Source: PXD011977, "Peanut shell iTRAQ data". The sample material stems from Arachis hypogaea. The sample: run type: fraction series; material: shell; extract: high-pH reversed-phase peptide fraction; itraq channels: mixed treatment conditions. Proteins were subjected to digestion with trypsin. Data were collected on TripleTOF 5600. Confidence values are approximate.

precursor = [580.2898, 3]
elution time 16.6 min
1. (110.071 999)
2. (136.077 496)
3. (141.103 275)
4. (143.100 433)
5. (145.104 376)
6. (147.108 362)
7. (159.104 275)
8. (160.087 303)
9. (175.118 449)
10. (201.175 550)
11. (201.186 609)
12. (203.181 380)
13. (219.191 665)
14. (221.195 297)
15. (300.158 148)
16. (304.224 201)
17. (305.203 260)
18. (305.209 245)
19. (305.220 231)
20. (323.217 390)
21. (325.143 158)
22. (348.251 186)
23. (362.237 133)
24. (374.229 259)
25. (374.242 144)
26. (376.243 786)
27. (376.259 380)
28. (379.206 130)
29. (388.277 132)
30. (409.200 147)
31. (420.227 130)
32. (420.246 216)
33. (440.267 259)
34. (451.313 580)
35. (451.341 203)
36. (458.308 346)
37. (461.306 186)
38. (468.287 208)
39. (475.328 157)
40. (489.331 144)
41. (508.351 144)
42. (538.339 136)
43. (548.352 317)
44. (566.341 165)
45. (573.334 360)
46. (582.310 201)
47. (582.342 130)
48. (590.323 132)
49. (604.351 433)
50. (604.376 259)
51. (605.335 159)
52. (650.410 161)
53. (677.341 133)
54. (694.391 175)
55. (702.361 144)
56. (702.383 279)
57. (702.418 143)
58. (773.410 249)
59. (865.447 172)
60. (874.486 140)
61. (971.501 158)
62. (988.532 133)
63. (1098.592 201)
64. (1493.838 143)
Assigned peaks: y1 +R (175.118), y4 +AIV (458.308), y5 +D (573.334), y6 +E (702.383), y7 +A (773.410), b1 +[iTRAQ8plex]-A (376.243), b2 +L (489.331), b3 +D (604.351), b5 +M[Oxidation]N (865.447), a1 (348.251), cleaved tag (305.209)
Assignment: [iTRAQ8plex]-ALDM[Oxidation]NTAEDAIVR
Conf.: 99%
Other contenders: none
Mods: an iTRAQ 8-plex tag on the N-terminus and oxidation on M4; Chemical formula: C65[13C]7H123N20[15N]O26S; Theoretical neutral mass: 1737.8874 Da; Mass error: -22.9 ppm; Intensity explained: 21%; Protein match: Thiamine thiazole synthase, chloroplastic (THI1, A0A445D891); Location: 260-272; Organism: Arachis hypogaea; Order taken from the database: M4-N5, A10-V12